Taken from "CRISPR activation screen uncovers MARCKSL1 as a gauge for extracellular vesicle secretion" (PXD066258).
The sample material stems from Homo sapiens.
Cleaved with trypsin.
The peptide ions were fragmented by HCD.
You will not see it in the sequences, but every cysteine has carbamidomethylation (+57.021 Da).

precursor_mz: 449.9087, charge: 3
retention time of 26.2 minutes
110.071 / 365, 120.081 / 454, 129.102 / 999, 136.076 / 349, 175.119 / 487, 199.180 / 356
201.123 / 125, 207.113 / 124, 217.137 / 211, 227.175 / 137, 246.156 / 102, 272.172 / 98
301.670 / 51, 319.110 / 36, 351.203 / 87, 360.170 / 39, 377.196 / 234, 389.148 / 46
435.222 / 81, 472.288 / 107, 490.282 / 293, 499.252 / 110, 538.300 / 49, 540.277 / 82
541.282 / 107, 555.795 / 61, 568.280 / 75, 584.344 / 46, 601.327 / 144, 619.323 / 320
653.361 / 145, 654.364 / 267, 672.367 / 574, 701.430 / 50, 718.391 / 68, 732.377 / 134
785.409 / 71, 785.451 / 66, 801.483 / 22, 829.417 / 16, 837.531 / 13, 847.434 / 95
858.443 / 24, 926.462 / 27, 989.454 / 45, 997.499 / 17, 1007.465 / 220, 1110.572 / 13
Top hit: VLKCEVELMAR
How sure: very strong
PTMs: only the fixed ones
Molecular formula: C57H102N16O17S2
Backbone bonds with an ion: 9 of 10
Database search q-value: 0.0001
Source protein: Kinase D-interacting substrate of 220 kDa (KIDINS220, Q9ULH0)
Order not fixed by the main ion series: V1-L2
Fragment ions:
y1 175.119
y2 246.156
y3-NH3 360.170
y3 377.196
int CEV 389.148
y4 490.282
y9++ 568.280
y5 619.323
y6 718.391
y7-H2O 829.417
y7 847.434
b7 858.443
y8-H2O 989.454
y8 1007.465